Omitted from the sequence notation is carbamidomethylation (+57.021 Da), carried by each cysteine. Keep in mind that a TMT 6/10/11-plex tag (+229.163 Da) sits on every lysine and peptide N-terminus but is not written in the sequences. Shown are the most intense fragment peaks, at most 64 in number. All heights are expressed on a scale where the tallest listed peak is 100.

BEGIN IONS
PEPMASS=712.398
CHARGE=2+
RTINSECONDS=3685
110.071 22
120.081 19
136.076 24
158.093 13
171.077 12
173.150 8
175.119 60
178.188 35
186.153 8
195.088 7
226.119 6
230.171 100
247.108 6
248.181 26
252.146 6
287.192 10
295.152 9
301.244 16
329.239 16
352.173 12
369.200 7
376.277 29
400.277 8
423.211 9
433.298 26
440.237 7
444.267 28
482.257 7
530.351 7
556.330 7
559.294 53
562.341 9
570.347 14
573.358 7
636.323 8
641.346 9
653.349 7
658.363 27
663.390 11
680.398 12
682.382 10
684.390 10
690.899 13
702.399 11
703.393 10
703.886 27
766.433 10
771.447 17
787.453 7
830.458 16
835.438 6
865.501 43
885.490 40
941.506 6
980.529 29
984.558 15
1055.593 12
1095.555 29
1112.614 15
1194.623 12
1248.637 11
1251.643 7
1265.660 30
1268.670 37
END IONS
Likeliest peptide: VDDVINVAGHR (prob. 99%)
Formula: C58[13C]4H103N18[15N]O19; Calculated monoisotopic mass: 1422.7782 Da; Share of listed intensity explained: 58%; Source protein: Acyl-CoA synthetase short-chain family member 3, mitochondrial (ACSS3, Q9H6R3); Location: 555-565; Protein's organism: Homo sapiens; Stretches of unproven order: none
Assignments:
y1: 175.119
y3: 369.200
y4: 440.237
y6: 653.349
y7: 766.433
y8: 865.501
y9: 980.529
y10: 1095.555
b1: 329.239
b2: 444.267
b3: 559.294
b4: 658.363
b5: 771.447
b6: 885.490
b7: 984.558
b8: 1055.593
b9: 1112.614
y1-NH3: 158.093
y2-NH3: 295.152
y3-NH3: 352.173
y4-NH3: 423.211
y6-NH3: 636.323
y9-NH3(2+): 482.257
a1: 301.244
parent-H2O(2+): 703.393
parent-NH3(2+): 703.886
int. GH: 195.088
imm H: 110.071
cleaved tag: 230.171

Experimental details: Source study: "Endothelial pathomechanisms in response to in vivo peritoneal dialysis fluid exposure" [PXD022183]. Derived from Homo sapiens. The study examines how exposure to conventional glucose-based peritoneal dialysis fluid changes the proteome of peritoneal vascular endothelium. Omental arterioles were micro-dissected from biopsies of children on peritoneal dialysis and of age-matched controls with normal renal function, then compared by TMT multiplexed proteomics; a parallel in vitro endothelial cell model tested dialysis fluid with and without alanyl-glutamine. Proteins were proteolysed with trypsin. Mass spectrometer: Q Exactive. Fragmentation method: HCD.